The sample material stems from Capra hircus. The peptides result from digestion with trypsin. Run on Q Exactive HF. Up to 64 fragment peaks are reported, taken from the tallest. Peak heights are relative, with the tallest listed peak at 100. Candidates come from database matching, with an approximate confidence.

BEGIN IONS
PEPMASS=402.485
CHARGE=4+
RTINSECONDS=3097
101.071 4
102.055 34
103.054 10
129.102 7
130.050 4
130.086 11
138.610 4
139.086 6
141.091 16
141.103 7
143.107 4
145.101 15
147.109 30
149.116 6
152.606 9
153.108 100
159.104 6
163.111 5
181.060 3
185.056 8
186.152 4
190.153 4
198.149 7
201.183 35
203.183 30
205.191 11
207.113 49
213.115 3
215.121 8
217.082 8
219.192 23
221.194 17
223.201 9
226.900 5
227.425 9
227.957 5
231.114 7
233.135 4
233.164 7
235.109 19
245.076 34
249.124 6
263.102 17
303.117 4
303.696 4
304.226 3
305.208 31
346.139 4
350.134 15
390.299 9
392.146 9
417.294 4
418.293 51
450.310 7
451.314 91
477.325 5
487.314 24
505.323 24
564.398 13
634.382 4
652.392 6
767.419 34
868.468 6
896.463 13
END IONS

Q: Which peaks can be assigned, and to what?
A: 102.055 (imm(E)), 305.208 (cleaved tag), 350.134 (internal SFD), 390.299 (a1), 418.293 (b1), 451.314 (y1), 477.325 (a2), 487.314 (b2-H2O), 505.323 (b2), 564.398 (y2), 634.382 (b3-H2O), 652.392 (b3), 767.419 (b4), 868.468 (a5), 896.463 (b5)

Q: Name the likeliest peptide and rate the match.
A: [+304.2054]-ISFDEFIK[+304.2054] (confident, 99%)

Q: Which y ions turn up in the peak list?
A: y1 and y2.